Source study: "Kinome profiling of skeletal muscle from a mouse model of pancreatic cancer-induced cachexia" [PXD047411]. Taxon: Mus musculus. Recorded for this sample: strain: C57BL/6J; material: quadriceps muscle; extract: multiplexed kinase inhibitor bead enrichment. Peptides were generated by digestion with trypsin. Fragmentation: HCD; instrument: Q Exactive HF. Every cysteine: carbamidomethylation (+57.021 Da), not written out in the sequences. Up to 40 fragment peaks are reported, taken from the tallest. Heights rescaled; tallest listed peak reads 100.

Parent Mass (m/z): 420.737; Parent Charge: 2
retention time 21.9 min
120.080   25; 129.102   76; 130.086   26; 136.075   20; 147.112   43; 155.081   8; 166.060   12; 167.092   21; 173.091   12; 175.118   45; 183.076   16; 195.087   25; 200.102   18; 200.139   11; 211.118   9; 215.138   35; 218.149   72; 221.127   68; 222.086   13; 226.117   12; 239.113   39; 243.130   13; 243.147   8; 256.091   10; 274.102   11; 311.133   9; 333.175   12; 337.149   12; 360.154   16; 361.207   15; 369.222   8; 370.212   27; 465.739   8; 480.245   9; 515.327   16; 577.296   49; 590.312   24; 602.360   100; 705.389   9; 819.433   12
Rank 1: THSLNIR
Estimated confidence: 0.95
Other candidates: nothing close
PTMs: none
Intensity explained: 26%
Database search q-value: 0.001
Protein: Titin (Ttn, A2ASS6)
Measured neutral mass: 839.459 Da
Peptide ends: one end was not made by the enzyme
Assigned peaks:
| m/z | ion |
|---|---|
| 175.118 | y1 |
| 211.118 | a2 |
| 239.113 | b2 |
| 361.207 | y6-18^2+ |
| 370.212 | y6^2+ |
| 515.327 | y4 |
| 602.360 | y5 |